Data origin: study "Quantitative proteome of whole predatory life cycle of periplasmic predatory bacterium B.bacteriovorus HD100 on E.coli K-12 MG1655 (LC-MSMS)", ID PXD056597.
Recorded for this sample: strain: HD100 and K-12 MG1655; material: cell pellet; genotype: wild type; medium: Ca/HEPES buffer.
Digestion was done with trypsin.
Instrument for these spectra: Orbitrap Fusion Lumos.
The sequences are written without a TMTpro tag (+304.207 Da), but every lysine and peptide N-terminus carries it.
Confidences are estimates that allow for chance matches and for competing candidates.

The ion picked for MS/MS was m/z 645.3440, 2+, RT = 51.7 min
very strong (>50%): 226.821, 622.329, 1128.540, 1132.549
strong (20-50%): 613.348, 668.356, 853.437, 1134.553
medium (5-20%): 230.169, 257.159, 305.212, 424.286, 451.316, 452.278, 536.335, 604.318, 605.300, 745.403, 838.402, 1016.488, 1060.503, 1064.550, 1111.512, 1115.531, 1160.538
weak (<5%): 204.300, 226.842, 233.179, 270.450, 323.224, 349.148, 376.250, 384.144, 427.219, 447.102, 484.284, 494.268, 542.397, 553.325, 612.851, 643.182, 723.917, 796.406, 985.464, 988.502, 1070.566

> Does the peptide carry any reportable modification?
Modifications to report: none.

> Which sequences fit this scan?
FTDQGYVR (confident)

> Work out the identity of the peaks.
494.27 y_4; 622.33 y_5; 838.40 y_7; 452.28 b_1; 553.33 b_2; 668.36 b_3; 796.41 b_4; 853.44 b_5; 1016.49 b_6; 257.16 y_2-NH3; 605.30 y_5-NH3; 424.29 a_1; 988.50 a_6; 349.15 internal QGY; 305.21 cleaved tag

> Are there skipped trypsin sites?
No site was missed.

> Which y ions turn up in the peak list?
y4, y5 and y7.

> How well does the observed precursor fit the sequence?
The calculated m/z is 645.3441, so the error is -0.2 ppm.